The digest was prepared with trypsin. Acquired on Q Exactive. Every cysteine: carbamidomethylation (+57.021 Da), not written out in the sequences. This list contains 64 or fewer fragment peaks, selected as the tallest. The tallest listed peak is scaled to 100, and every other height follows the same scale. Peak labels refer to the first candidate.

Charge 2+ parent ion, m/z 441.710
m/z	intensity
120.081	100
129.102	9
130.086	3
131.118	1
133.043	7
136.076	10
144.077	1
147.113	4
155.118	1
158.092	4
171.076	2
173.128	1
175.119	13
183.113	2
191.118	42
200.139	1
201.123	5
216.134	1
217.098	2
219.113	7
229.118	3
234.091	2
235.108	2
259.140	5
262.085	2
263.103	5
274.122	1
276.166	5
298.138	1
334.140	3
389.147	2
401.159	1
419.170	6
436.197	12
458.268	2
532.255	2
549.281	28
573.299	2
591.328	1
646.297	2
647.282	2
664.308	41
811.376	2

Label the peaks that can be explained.
y1 = 175.119, y2 = 276.166, y3 = 436.197, y4 = 549.281, y5 = 664.308, y6 = 811.376, b2 = 219.113, b3 = 334.140, y1-NH3 = 158.092, y2-NH3 = 259.140, y3-NH3 = 419.170, y4-NH3 = 532.255, y5-H2O = 646.297, y5-NH3 = 647.282, a2 = 191.118, DL-CO internal = 201.123, DL internal = 229.118, CT-CO internal = 234.091, FD-CO internal = 235.108, CT internal = 262.085, FD internal = 263.103, LC internal = 274.122, DLC internal = 389.147, imm. F = 120.081, imm. C(cam) = 133.043

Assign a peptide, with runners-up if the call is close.
AFDLCTR
Confidence: 0.99